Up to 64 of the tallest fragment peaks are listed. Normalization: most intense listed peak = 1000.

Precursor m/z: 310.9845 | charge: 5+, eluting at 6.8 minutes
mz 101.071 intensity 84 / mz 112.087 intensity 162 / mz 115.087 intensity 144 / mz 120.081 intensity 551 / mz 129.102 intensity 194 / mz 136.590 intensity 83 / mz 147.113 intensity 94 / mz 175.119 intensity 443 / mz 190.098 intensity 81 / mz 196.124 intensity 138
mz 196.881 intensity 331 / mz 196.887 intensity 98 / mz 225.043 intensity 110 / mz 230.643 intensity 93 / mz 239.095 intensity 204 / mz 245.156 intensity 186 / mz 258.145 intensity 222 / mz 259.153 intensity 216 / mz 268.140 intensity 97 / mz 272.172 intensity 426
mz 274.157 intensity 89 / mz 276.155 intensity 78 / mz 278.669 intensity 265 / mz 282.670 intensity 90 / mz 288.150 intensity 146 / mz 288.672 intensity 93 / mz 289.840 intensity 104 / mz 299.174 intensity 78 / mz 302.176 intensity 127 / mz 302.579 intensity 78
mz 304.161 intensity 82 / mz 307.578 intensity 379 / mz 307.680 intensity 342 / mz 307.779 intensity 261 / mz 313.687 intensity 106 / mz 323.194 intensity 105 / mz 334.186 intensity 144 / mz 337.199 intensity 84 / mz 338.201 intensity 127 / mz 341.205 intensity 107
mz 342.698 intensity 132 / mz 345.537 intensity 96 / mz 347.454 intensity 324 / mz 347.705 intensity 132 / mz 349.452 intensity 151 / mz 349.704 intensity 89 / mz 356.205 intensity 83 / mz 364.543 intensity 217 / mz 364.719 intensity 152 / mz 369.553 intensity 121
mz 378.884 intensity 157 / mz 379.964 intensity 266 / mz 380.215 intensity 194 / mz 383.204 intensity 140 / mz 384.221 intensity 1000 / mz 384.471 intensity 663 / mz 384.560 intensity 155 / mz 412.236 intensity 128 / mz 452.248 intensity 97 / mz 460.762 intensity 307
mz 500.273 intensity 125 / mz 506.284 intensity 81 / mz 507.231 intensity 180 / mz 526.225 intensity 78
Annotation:
175.119  y1
272.172  y2
136.590  y2^2
278.669  y4^2
342.698  y5^2
345.537  y8^3
364.543  y9^3
230.643  b3^2
259.153  b4^2
307.680  b5^2
356.205  b6^2
289.840  b7^3
384.560  b9^3
383.204  y3-NH3
334.186  y5-NH3^2
412.236  y6-NH3^2
460.762  y7-NH3^2
500.273  b4-NH3
307.578  precursor-NH3^5
101.071  Imm-Q
112.087  Imm-R-NH3
120.081  Imm-F
307.779  precursor-NH3^5 M+1
Interpretation: FRRGPPRQRQPR
Confidence in the match: very strong
Other possibilities: none in contention
Modified residues: none; Formula: C66H111N29O15; Monoisotopic mass: 1549.8814 Da; Bond coverage: 9 of 11; Protein: Y-box-binding protein 1 (YBX1, P67809); Taxon: Homo sapiens; Precursor neutral mass: 1549.886 Da; Order not fixed by the main ion series: F1-R3

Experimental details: Organism: Homo sapiens. The peptides come from proteins digested with trypsin. Fragmentation method: HCD.